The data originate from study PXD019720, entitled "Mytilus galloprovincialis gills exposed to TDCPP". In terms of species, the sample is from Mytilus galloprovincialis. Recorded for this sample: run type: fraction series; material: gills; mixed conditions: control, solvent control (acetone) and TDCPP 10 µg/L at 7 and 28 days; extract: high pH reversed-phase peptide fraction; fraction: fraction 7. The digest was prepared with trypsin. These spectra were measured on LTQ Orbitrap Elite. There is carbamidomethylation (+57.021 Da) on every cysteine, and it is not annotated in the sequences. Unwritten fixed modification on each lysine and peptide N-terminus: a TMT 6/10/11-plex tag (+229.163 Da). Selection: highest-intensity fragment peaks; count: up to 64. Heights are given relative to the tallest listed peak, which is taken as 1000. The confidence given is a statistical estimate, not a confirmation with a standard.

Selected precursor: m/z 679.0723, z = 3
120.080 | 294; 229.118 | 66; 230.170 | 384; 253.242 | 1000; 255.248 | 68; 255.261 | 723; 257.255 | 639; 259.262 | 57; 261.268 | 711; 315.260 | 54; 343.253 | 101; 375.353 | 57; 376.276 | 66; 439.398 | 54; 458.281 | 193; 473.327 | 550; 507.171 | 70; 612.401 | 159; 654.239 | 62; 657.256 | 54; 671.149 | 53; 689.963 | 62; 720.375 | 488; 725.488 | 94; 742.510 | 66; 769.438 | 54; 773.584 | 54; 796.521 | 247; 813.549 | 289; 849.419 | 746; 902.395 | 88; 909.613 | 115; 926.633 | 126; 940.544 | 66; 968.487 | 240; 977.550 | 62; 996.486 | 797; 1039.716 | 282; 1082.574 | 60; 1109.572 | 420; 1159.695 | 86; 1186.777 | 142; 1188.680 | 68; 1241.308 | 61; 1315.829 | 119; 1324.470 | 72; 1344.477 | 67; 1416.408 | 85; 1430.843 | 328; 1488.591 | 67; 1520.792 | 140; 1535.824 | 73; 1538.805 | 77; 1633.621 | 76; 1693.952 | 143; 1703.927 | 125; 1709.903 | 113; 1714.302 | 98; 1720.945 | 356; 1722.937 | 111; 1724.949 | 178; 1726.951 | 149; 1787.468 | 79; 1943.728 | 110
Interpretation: LDFDEFLIALRPK (secure, 99%)
Formula: C91[13C]8H157N19[15N]2O24
Error: +1.5 ppm
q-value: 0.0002
Residues the ladder does not order: L10-R11
Labelled peaks:
- F immonium, 120.080
- cleaved tag, 230.170
- a1, 315.260
- b1, 343.253
- y1, 376.276
- b2, 458.281
- y2, 473.327
- internal DFDE, 507.171
- y3-NH3, 612.401
- b4, 720.375
- y4-NH3, 725.488
- y4, 742.510
- y5-NH3, 796.521
- y5, 813.549
- b5, 849.419
- y6-NH3, 909.613
- y6, 926.633
- a6, 968.487
- b6, 996.486
- y7, 1039.716
- b7, 1109.572
- y8, 1186.777
- y9, 1315.829
- y10, 1430.843